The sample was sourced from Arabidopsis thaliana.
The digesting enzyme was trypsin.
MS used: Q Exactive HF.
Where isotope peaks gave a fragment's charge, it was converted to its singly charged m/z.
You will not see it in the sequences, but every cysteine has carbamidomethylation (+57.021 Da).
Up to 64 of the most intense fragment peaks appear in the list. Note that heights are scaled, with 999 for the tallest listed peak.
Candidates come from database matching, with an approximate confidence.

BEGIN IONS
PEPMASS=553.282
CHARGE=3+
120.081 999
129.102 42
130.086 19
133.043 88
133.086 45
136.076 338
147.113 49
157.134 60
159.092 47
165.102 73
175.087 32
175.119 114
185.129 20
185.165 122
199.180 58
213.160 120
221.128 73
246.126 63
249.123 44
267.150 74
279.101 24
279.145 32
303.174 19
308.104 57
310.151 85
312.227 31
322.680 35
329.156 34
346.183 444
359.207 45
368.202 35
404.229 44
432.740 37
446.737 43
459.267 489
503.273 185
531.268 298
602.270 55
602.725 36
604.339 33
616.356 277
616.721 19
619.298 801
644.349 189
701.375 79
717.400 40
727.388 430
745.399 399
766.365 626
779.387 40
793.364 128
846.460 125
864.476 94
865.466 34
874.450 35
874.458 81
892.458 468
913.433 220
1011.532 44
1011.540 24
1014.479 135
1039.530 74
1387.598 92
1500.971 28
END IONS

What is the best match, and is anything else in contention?
PRNYLTFFCLGNR 99%

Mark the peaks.
175.119: y1 +R, 346.183: y3 +GN, 459.267: y4 +L, 619.298: y5 +C, 310.151: y5^2, 766.365: y6 +F, 913.433: y7 +F, 1014.479: y8 +T, 368.202: b3 +PRN, 531.268: b4 +Y, 644.349: b5 +L, 322.680: b5^2, 745.399: b6 +T, 892.458: b7 +F, 446.737: b7^2, 1039.530: b8 +F, 329.156: y3-NH3, 602.270: y5-NH3, 727.388: b6-H2O, 874.458: b7-H2O, 503.273: a4, 616.356: a5, 717.400: a6, 864.476: a7, 1011.540: a8, 221.128: internal TF-CO, 249.123: internal TF, 308.104: internal FC, 120.081: imm(F), 133.043: imm(C(cam)), 136.076: imm(Y)

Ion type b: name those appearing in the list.
b3, b4, b5, b6, b7 and b8.

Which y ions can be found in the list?
y1, y3, y4, y5, y6, y7 and y8.

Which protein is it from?
Phospholipase D alpha 1 (PLDALPHA1, Q38882), residues 615 to 627; the same sequence is also encoded elsewhere (other genes: 2).